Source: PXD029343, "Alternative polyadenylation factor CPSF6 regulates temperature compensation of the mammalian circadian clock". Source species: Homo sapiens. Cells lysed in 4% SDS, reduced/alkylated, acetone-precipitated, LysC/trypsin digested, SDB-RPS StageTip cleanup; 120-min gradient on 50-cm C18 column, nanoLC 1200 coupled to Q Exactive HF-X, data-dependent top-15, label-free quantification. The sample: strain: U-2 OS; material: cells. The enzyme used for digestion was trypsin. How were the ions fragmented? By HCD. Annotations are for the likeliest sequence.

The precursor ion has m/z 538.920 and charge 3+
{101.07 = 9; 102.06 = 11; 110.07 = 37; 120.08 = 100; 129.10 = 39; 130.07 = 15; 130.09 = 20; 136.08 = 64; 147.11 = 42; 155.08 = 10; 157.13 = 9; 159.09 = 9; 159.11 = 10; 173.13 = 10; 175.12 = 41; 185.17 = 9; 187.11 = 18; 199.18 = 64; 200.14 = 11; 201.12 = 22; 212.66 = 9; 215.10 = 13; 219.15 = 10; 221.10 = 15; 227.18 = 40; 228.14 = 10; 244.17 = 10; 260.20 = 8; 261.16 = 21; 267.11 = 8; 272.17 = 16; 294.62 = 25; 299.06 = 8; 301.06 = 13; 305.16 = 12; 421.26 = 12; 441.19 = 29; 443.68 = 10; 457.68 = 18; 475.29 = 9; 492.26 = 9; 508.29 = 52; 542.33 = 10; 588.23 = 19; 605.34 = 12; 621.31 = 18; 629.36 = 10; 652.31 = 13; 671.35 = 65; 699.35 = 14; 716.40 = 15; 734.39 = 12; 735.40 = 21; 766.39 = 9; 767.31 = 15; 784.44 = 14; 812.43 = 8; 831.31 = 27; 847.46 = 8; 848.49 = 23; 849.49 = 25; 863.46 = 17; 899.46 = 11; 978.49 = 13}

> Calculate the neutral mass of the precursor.
That works out to 1613.738 Da: (m/z − 1.00728) × 3.

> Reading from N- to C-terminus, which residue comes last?
Arginine, i.e. R.

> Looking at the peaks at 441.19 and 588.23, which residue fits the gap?
The gap amounts to 147.04; the matching residue is methionine (M) with oxidation at residue mass 147.04.

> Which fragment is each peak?
175.12: y1+ +R
421.26: y3+ +VF
508.29: y4+ +S
671.35: y5+ +Y
784.44: y6+ +I
899.46: y7+ +D
441.19: b4+
588.23: b5+ +M[Oxidation]
294.62: b5++
831.31: b8+ +AGD
305.16: y2-NH3+
221.10: b2-CH4SO+
767.31: b8-CH4SO+
159.11: int SV-CO
187.11: int SV
110.07: imm H
120.08: imm F
136.08: imm Y

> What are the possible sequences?
HM[Oxidation]GVM[Oxidation]AGDIYSVFR
Posterior probability: 99%

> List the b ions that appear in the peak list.
b4, b5 and b8.

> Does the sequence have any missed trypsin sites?
Missed cleavages: none.